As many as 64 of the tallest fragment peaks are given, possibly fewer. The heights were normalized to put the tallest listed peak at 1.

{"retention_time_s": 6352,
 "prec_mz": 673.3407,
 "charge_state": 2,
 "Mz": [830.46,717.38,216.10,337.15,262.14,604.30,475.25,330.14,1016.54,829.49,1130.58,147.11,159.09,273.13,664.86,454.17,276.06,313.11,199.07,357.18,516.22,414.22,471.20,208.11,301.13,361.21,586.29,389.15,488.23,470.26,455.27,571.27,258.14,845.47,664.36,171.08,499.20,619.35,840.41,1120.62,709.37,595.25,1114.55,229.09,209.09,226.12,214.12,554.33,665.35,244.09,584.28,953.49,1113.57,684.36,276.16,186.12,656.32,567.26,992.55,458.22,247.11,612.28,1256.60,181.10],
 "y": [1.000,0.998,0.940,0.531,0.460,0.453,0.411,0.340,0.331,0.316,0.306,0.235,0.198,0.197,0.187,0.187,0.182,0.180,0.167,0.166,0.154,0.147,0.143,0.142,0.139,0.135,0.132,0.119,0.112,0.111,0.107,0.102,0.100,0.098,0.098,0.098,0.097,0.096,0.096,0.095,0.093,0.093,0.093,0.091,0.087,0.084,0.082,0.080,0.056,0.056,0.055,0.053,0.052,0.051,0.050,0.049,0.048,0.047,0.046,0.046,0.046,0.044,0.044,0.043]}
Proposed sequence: TNNWLLENVDK (prob. 0.99)
Mods: none
Formula: C59H92N16O20
Monoisotopic mass: 1344.6674 Da
Share of listed intensity explained: 68%
Organism: Bdellovibrio bacteriovorus
Labelled peaks: 147.11 y1; 159.09 immonium W; 186.12 int. NV-CO; 199.07 b2-NH3; 214.12 int. NV; 216.10 b2; 229.09 int. NN; 244.09 int. EN; 262.14 y2; 273.13 int. NW-CO; 301.13 int. NW; 313.11 b3-NH3; 330.14 b3; 357.18 int. LEN; 361.21 y3; 414.22 int. NWL; 458.22 y4-NH3; 470.26 int. LLEN; 475.25 y4; 488.23 a4; 499.20 b4-NH3; 516.22 b4; 586.29 y5-H2O; 604.30 y5; 612.28 b5-NH3; 717.38 y6; 830.46 y7; 1016.54 y8; 1113.57 y9-NH3; 1130.58 y9

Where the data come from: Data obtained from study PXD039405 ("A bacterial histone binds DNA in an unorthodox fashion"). Sample details: organism: Bdellovibrio bacteriovorus; material: cells; extract: whole cell extract; method: Q Exactive, HCD, 120 min gradient. Digest: trypsin. Note that fragmentation was by HCD.